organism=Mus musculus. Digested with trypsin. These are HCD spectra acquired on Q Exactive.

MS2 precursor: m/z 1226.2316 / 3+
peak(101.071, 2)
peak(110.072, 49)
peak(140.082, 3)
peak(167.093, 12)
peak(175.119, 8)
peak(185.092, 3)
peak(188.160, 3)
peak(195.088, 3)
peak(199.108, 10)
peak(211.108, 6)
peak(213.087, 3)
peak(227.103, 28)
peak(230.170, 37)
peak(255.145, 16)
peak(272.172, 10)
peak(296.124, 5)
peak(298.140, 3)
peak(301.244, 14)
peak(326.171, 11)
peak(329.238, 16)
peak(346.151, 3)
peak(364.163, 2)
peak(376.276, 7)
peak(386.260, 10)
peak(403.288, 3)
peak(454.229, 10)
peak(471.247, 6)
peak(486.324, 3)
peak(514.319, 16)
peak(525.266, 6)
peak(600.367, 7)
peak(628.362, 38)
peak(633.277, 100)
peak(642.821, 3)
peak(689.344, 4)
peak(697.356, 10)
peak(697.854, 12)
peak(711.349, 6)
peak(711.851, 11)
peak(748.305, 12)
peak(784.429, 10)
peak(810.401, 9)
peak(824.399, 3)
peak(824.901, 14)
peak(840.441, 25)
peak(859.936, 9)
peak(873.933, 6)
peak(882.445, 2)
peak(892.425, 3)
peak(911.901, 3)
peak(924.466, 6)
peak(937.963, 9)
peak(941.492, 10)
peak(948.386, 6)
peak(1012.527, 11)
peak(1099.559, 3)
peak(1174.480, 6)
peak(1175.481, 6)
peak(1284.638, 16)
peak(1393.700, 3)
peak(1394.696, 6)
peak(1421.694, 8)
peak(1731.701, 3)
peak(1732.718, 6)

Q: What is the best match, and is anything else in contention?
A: (tmt)-VGQNPDTASQGHPEVQAPSQTGSPEAEN(deam)GC(cam)GSPR 99%

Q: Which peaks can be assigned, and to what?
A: 633.277 (y6), 110.072 (imm H), 628.362 (b4), 230.170 (cleaved tag), 227.103 (int. PE), 840.441 (b6), 329.238 (b1), 1284.638 (b11), 514.319 (b3), 255.145 (y2-NH3), 301.244 (a1), 167.093 (int. GH-CO), 748.305 (y7), 1012.527 (b8), 326.171 (int. PEV), 454.229 (int. PEVQ), 941.492 (b7), 386.260 (b2), 272.172 (y2), 199.108 (int. PE-CO), 937.963 (b16^2), 175.119 (y1), 1421.694 (b12), 600.367 (a4), 1175.481 (y11+i), 924.466 (b7-NH3), 948.386 (y9), 1174.480 (y11), 525.266 (int. PEVQA), 711.349 (b12^2), 873.933 (b15^2), 213.087 (int. PD), 824.399 (b14^2), 346.151 (int. HPE-H2O), 185.092 (int. PS), 1099.559 (b9), 1393.700 (a12), 298.140 (int. PEA), 195.088 (int. GH), 486.324 (a3), 364.163 (int. HPE), 101.071 (imm Q)

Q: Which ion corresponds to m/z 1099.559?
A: Ion b9 is the peak at m/z 1099.559: the first 9 residues (VGQNPDTAS), charge 1+.

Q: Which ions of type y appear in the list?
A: y1, y2, y6, y7, y9 and y11.